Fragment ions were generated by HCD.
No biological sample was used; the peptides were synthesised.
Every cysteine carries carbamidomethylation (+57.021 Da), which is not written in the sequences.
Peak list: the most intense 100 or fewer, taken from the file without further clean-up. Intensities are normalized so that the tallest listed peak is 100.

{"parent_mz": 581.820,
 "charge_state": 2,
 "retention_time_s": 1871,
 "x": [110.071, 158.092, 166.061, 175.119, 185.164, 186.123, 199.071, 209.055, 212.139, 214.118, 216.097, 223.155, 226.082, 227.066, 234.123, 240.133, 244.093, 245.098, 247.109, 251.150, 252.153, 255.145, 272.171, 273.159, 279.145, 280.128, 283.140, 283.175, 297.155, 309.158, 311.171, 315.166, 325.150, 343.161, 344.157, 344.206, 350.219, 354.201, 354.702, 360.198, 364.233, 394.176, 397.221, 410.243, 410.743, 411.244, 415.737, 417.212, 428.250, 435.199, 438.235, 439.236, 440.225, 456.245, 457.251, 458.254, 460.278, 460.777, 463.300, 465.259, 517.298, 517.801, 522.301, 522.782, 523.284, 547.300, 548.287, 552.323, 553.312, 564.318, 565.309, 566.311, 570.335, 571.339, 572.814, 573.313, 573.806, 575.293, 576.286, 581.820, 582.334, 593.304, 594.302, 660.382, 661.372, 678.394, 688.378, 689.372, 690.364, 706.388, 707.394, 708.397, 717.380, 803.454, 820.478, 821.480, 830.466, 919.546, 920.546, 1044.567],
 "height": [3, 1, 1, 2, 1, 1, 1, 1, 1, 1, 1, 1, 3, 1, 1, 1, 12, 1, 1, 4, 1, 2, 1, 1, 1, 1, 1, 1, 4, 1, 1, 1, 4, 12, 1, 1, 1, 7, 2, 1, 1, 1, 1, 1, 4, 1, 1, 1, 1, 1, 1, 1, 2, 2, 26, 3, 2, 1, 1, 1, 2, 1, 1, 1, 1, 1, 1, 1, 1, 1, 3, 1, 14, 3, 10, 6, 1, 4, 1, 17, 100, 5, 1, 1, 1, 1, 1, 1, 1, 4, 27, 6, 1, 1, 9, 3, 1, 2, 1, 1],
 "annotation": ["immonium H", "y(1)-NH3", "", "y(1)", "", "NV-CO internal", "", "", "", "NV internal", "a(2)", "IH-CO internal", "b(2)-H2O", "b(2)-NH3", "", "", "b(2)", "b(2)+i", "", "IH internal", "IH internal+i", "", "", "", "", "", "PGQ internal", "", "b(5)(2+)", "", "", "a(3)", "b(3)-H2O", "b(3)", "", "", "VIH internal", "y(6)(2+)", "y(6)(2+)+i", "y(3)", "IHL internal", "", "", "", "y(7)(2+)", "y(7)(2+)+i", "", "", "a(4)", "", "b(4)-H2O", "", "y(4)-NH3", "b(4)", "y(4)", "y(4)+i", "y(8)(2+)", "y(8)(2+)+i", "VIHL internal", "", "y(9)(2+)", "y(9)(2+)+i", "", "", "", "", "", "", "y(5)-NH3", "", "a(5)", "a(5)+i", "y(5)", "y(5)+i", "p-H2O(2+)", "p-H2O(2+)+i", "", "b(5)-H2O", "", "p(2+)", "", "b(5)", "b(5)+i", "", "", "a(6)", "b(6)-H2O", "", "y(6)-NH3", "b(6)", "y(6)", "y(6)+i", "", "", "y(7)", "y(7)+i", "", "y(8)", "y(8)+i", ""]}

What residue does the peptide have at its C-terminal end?
R (arginine).

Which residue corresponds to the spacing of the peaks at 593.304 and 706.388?
The spacing comes out at 113.084. That corresponds to leucine or isoleucine (L/I), residue mass 113.084.

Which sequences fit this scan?
* ENVIHLPGQR (confidence 99%)

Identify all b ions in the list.
b2, b3, b4, b5 and b6.

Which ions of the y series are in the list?
y1, y3, y4, y5, y6, y7, y8 and y9.

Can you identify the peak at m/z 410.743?
m/z 410.743, ion y(7)(2+), the last 7 residues (IHLPGQR), charge 2+.